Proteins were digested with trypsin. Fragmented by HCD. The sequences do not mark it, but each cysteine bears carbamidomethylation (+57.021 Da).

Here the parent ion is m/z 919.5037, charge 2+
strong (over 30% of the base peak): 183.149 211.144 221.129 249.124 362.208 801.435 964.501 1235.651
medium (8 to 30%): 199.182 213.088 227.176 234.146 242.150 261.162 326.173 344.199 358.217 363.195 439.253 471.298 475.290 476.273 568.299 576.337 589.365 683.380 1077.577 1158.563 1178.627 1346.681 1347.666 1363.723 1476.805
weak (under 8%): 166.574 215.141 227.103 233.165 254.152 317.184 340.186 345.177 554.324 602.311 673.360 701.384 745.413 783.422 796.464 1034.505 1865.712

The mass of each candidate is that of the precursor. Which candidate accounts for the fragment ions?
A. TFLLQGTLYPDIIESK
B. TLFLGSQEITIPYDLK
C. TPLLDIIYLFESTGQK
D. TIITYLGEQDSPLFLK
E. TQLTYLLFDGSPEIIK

Option A. The number of matched b and y ions is 13 for A, 5 for B, 0 for C, 1 for D and 0 for E.

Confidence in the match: 99%
Ions assigned: y2 = 234.146, y4 = 476.273, y5 = 589.365, y7 = 801.435, y8 = 964.501, y9 = 1077.577, y10 = 1178.627, y11 = 1235.651, y12 = 1363.723, y13 = 1476.805, b2 = 249.124, b3 = 362.208, b4 = 475.290, y3-H2O = 345.177, y7-H2O = 783.422, y12-NH3 = 1346.681, y12-H2O 2+ = 673.360, b3-H2O = 344.199, a2 = 221.129, internal LL-CO = 199.182, internal PD = 213.088, internal TL = 215.141, internal LL = 227.176, internal FL-CO = 233.165, internal LQ = 242.150, internal FL = 261.162, internal PDI = 326.173, internal PDII = 439.253, internal PDIIE = 568.299